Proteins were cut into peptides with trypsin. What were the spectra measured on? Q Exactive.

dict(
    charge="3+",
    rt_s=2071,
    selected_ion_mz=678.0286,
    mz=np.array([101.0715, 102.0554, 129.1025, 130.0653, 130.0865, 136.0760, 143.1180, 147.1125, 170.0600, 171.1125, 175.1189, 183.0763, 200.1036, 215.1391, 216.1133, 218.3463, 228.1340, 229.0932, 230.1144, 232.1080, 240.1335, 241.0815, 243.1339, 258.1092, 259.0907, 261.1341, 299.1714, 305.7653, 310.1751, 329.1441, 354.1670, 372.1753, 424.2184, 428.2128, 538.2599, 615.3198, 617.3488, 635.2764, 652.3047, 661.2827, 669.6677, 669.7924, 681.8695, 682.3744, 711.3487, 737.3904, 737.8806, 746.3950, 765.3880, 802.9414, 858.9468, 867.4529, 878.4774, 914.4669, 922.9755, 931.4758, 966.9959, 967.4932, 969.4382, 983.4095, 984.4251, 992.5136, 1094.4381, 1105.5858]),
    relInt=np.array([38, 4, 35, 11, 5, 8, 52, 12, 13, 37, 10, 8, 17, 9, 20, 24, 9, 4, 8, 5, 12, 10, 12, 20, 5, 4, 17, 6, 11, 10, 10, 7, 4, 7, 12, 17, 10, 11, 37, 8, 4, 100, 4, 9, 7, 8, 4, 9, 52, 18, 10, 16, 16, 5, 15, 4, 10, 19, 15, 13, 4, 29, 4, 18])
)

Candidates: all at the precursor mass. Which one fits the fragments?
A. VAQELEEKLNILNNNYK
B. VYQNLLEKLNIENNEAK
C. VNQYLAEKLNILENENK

VAQELEEKLNILNNNYK (A). b and y ions matched: 19 for A, 2 for B and 2 for C.

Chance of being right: 99%
Peak identities: imm. Q (101.0715); imm. E (102.0554); y1-H2O (129.1025); y1-NH3 (130.0865); imm. Y (136.0760); a2 (143.1180); y1 (147.1125); b2 (171.1125); internal-AQ (200.1036); internal-EL-CO (215.1391); internal-LN (228.1340); internal-NN (229.0932); internal-QE-CO (230.1144); internal-EE-H2O (241.0815); internal-EL (243.1339); internal-QE (258.1092); internal-EE (259.0907); b3 (299.1714); y2 (310.1751); internal-AQE (329.1441); internal-ELE-H2O (354.1670); internal-ELE (372.1753); y3 (424.2184); b4 (428.2128); y4 (538.2599); y10++ (617.3488); y5-NH3 (635.2764); y5 (652.3047); y11++ (681.8695); b12-NH3++ (682.3744); y12-H2O++ (737.3904); y12-NH3++ (737.8806); y12++ (746.3950); y6 (765.3880); y13++ (802.9414); y14-NH3++ (858.9468); y14++ (867.4529); y7 (878.4774); y15-NH3++ (922.9755); y15++ (931.4758); y16++ (966.9959); y16++ isotope (967.4932); y8 (992.5136); y9 (1105.5858)